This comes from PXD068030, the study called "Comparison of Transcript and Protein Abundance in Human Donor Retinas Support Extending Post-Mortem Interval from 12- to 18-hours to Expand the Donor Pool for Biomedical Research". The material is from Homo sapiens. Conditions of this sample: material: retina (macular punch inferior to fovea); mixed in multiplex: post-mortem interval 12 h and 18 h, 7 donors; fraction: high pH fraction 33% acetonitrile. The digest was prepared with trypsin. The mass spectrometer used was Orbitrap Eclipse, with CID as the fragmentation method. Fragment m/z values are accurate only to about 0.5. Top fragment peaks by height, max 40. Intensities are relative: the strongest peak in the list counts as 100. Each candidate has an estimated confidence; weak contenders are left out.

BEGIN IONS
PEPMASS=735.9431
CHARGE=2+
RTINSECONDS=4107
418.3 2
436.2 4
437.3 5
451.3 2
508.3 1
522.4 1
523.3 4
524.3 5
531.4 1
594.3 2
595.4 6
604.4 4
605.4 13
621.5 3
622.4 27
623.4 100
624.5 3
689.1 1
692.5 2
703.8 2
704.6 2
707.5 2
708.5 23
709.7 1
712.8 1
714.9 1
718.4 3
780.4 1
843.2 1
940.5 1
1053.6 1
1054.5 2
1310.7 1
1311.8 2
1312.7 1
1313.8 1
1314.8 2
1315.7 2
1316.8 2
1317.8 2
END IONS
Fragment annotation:
595.4	y5-NH3
Candidates, best first:
1) (+304.21)-LIC(+57.02)PAILNPR (high)
Modified residues: a TMTpro tag on the N-terminus and carbamidomethylation on C3
Matched intensity: 2%
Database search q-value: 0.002
Protein's organism: Homo sapiens
Observed mass: 1469.872 Da
Stretches of unproven order: L1-R10